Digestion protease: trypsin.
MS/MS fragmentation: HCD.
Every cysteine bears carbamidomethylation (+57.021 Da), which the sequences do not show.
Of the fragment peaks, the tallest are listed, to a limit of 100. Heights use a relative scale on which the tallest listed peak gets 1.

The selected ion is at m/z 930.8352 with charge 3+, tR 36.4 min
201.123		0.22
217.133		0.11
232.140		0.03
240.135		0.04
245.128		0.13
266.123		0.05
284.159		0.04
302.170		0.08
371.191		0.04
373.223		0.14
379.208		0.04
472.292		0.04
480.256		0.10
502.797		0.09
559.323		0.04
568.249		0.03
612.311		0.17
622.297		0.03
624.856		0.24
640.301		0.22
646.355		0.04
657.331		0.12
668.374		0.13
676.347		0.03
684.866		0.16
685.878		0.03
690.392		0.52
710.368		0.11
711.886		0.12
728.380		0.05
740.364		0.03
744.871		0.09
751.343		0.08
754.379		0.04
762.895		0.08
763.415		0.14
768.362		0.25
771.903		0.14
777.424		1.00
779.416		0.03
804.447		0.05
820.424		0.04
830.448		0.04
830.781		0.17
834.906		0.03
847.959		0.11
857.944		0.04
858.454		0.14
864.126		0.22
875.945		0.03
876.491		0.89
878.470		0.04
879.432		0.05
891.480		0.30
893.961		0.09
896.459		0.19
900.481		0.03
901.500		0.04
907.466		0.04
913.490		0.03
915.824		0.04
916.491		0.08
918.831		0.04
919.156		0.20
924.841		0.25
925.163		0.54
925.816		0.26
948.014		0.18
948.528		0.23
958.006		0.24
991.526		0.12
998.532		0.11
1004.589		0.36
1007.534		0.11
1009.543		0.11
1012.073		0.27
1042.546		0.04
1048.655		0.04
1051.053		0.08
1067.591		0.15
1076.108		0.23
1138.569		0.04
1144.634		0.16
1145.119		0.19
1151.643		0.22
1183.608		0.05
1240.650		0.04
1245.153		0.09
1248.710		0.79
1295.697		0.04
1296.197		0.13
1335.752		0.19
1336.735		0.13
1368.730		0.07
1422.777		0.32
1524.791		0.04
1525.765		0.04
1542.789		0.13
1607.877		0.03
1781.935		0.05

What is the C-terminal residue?
Arginine, R.

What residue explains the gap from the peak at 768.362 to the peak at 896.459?
The spacing comes out at 128.097. That corresponds to lysine (K), residue mass 128.095.

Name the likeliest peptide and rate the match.
SLTSNHQKISSGKSSPFKVSPLTFGR
Confidence in the match: 99%
Other contenders: none

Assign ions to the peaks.
201.123 b2, 217.133 int. PF-CO, 232.140 y2, 245.128 int. PF, 266.123 int. HQ, 284.159 b3-H2O, 302.170 b3, 371.191 b4-H2O, 373.223 int. PFK, 379.208 y3, 472.292 int. PFKV, 480.256 y4, 502.797 y9(2+), 559.323 int. PFKVS, 612.311 b12-NH3(2+), 622.297 b6-H2O, 624.856 y11(2+), 640.301 b6, 668.374 y12(2+), 676.347 b13-NH3(2+), 684.866 b13(2+), 690.392 y6, 711.886 y13(2+), 728.380 b14(2+), 740.364 a7, 751.343 b7-NH3, 762.895 b15-H2O(2+), 768.362 b7, 771.903 b15(2+), 777.424 y7, 804.447 y15(2+), 820.424 b16(2+), 830.448 y23(3+), 847.959 y16(2+), 864.126 y24(3+), 876.491 y8, 879.432 b8-NH3, 891.480 y17(2+), 893.961 b17(2+), 896.459 b8, 924.841 prec-H2O(3+), 925.163 prec-NH3(3+), 948.014 y18(2+), 958.006 b18(2+), 991.526 b9-H2O, 998.532 b19-H2O(2+), 1004.589 y9, 1007.534 b19(2+), 1009.543 b9, 1012.073 y19(2+), 1042.546 b20-NH3(2+), 1051.053 b20(2+), 1067.591 y20-NH3(2+), 1076.108 y20(2+), 1144.634 y21(2+), 1151.643 y10, 1183.608 b11, 1245.153 y23(2+), 1248.710 y11, 1295.697 y24(2+), 1335.752 y12, 1368.730 b13, 1422.777 y13, 1524.791 b15-H2O, 1525.765 b15-NH3, 1542.789 b15, 1607.877 y15, 1781.935 y17